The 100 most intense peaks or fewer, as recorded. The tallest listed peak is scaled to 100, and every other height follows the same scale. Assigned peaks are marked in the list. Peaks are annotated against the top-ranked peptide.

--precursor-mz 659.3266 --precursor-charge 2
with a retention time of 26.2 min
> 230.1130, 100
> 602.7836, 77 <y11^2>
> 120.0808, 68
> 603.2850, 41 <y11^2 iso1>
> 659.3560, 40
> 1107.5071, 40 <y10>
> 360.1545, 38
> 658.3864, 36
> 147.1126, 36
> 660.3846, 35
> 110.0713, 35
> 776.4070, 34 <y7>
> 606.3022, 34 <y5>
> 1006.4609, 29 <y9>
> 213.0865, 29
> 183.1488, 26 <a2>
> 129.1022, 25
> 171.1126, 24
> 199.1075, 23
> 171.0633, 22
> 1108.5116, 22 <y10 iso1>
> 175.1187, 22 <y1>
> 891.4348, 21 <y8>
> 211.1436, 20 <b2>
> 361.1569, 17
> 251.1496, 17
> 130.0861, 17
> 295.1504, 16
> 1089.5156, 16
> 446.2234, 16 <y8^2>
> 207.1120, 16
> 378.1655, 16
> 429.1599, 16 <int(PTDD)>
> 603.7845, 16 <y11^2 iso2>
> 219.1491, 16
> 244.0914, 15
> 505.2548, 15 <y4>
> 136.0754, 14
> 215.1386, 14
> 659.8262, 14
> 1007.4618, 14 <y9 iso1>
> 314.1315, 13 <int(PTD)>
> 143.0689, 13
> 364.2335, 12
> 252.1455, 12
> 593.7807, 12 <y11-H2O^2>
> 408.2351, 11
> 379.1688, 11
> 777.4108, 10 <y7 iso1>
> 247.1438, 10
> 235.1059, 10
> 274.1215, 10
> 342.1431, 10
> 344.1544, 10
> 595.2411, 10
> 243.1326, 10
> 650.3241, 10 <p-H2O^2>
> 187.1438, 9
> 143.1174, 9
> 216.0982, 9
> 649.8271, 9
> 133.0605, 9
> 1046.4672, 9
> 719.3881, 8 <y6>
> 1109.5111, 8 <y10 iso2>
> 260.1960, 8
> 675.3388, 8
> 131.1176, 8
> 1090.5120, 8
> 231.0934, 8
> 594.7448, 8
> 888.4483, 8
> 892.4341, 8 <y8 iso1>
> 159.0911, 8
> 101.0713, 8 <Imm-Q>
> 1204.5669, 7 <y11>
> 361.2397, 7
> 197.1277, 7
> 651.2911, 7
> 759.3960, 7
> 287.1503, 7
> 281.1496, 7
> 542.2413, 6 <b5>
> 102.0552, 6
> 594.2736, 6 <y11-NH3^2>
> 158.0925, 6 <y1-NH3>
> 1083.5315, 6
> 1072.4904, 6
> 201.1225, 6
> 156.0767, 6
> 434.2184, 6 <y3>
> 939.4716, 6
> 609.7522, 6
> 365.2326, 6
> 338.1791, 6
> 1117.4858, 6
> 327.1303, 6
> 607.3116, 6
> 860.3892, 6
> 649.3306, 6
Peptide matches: {"LPTDDGLTAQMR": 0.99}
PTMs: none
Formula: C54H92N16O20S
Error: -0.6 ppm
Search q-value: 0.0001
Observed mass: 1316.639 Da

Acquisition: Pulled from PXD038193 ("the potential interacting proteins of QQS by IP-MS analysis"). Sample organism: Arabidopsis thaliana. Sample details: material: anthers; time: flower stage 12-15; genotype: wild type; extract: anti-FLAG immunoprecipitation. The protease here was trypsin. Fragmentation by HCD; spectra measured on LTQ.